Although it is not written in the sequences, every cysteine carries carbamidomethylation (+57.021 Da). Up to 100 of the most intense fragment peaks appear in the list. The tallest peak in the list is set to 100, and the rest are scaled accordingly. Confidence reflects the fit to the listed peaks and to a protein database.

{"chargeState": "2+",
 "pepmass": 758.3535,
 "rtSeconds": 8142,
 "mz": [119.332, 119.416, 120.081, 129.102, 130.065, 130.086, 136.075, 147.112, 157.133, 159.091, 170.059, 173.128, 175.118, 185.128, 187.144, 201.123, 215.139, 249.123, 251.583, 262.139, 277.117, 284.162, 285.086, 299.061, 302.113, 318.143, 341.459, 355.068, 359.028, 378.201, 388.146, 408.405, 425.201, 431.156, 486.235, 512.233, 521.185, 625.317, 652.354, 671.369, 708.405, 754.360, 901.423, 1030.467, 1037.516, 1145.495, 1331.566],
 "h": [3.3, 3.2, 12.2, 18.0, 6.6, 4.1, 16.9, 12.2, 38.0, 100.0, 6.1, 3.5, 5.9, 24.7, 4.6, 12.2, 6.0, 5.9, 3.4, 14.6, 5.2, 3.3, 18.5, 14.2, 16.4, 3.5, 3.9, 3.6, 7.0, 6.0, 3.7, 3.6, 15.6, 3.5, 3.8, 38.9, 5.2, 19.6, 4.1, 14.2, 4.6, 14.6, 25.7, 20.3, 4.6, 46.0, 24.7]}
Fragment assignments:
- 147.112: y1
- 262.139: y2
- 425.201: y3
- 512.233: y4
- 625.317: y5
- 754.360: y6
- 901.423: y7
- 1030.467: y8
- 1145.495: y9
- 1331.566: y10
- 185.128: b2
- 486.235: b4
- 129.102: y1-H2O
- 130.086: y1-NH3
- 157.133: a2
- 173.128: IS-CO internal
- 201.123: IS internal
- 249.123: EF-CO internal
- 277.117: EF internal
- 302.113: WD internal
- 431.156: WDE internal
- 521.185: DEFE internal
- 120.081: imm F
- 136.075: imm Y
- 159.091: imm W
Possible peptides:
#1 ALWDEFEISYDK: 99%
Chemical formula: C71H98N14O23
Precursor mass error: -0.3 ppm
Share of listed intensity explained: 79%
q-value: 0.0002
Neutral mass: 1514.692 Da

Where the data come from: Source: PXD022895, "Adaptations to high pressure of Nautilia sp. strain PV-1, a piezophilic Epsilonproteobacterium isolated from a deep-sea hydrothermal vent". The sample derives from Nautilia sp. PV-1. The sample: strain: PV-1; material: cells; genome: NZ_CP026530. Proteins were proteolysed with trypsin. Spectra were acquired on Q Exactive HF.